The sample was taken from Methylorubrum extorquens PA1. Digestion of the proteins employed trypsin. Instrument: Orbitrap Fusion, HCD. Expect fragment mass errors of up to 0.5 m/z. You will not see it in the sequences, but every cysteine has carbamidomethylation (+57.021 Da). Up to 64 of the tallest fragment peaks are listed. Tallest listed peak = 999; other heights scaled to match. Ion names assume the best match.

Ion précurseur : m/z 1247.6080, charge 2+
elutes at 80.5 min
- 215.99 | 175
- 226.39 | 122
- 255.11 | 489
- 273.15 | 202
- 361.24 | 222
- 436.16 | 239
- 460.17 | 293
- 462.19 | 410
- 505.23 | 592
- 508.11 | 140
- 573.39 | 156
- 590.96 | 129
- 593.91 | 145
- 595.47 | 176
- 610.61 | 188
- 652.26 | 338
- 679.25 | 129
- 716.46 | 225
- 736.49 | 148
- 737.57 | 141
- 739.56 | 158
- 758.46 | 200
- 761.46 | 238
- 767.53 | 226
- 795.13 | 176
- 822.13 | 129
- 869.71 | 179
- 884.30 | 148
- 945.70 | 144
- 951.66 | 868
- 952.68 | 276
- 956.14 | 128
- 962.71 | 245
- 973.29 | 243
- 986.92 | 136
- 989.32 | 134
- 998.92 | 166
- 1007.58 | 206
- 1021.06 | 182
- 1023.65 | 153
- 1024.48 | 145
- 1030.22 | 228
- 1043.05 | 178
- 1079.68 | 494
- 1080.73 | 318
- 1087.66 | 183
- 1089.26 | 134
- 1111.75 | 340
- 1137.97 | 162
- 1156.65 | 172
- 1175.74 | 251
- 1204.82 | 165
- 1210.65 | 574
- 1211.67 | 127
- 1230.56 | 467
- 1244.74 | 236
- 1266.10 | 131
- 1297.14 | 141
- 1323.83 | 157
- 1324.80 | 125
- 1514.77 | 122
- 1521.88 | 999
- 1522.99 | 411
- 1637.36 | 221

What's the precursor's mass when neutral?
Multiplying (m/z − 1.00728) by 2 gives a neutral mass of 2493.201 Da.

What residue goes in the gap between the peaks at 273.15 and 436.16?
It works out to 163.01, which fits tyrosine (Y) (residue mass 163.06).

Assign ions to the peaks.
255.11 → b2-H2O
273.15 → b2
361.24 → y3
436.16 → b3
460.17 → y4
505.23 → b4-H2O
573.39 → y5
652.26 → b5-H2O
761.46 → y15++
767.53 → y7
869.71 → y17++
951.66 → y9
952.68 → y9 13C
973.29 → b8
1030.22 → y20++
1079.68 → y11
1080.73 → y11 13C
1111.75 → y21++
1175.74 → y22++
1210.65 → y12
1211.67 → y12 13C
1323.83 → y13
1324.80 → y13 13C
1521.88 → y15
1522.99 → y15 13C

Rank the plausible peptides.
[Carbamyl]-TQYSFSTDPTLMGAPSGHLVSVR, highly likely

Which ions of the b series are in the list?
b2, b3 and b8.

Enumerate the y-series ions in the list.
y3, y4, y5, y7, y9, y11, y12, y13, y15, y17, y20, y21 and y22.